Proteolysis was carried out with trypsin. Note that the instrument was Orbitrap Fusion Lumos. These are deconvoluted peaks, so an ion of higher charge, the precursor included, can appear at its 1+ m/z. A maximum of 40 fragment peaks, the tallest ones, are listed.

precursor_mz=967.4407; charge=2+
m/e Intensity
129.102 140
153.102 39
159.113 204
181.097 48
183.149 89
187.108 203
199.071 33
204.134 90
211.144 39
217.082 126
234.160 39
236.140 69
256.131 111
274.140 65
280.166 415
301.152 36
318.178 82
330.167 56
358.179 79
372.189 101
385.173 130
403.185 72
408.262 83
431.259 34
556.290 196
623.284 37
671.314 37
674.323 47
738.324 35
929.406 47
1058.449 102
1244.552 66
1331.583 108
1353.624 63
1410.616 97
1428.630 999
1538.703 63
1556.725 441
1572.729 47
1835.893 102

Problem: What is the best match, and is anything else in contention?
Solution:
1. T(+79.97)PVKPSSVEEEDSFFR (confidence 90%)

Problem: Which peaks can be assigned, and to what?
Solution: {"159.113": "internal SV-28", "181.097": "b2-98", "187.108": "internal SV", "256.131": "internal SSV-18", "274.140": "internal SSV", "280.166": "b3-98", "403.185": "internal SSVE", "408.262": "b4-98", "556.290": "y4", "623.284": "b11-18^2+", "671.314": "y5", "929.406": "y7", "1058.449": "y8", "1244.552": "y10", "1331.583": "y11", "1410.616": "y12-18", "1428.630": "y12", "1538.703": "y13-18", "1556.725": "y13"}

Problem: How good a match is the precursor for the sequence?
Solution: From the calculated m/z, 967.4326, an error of +8.4 ppm follows.

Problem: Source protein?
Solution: AF4/FMR2 family member 4 (AFF4, Q9UHB7), residues 674 to 689.

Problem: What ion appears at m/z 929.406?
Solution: Assignment for m/z 929.406: y7, i.e. the last 7 residues (EEDSFFR), charge 1+.

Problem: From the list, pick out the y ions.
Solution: y4, y5, y7, y8, y10, y11, y12 and y13.